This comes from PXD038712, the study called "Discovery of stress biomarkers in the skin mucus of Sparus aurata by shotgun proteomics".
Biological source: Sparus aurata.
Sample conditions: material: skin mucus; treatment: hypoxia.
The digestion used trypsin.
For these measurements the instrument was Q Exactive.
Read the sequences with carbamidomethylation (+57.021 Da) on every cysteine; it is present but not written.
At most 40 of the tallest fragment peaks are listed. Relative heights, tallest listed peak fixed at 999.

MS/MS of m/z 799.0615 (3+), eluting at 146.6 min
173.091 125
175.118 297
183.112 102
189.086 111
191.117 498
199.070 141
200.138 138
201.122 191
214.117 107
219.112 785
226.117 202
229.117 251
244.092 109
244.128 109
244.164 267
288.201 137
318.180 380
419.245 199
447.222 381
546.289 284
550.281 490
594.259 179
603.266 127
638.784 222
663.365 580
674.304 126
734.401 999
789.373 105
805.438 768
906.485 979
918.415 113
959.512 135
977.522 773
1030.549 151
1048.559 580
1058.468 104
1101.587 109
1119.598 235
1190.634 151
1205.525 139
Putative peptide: AFVEVNEEGTEAAAATAAIMMLR, probability 99%
PTMs: none
Monoisotopic mass: 2394.1559 Da
Precursor error: +2.8 ppm
Intensity explained: 88%
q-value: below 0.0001
From protein: Serpin B6 (LOC115569725, A0A671Z396)
Position in protein: 367-389
Observed mass: 2394.163 Da
Ion assignments: 175.118 is y1, 288.201 is y2, 419.245 is y3, 550.281 is y4, 663.365 is y5, 734.401 is y6, 805.438 is y7, 906.485 is y8, 977.522 is y9, 1048.559 is y10, 1119.598 is y11, 1190.634 is y12, 219.112 is b2, 318.180 is b3, 447.222 is b4, 546.289 is b5, 789.373 is b7, 918.415 is b8, 1205.525 is b11, 959.512 is y9-18, 1030.549 is y10-18, 1101.587 is y11-18, 1058.468 is b10-18, 191.117 is a2, 173.091 is int. AT, 201.122 is int. VE-28, 214.117 is int. VN, 226.117 is int. AAT-18, 229.117 is int. VE, 244.092 is int. NE, 244.128 is int. AAT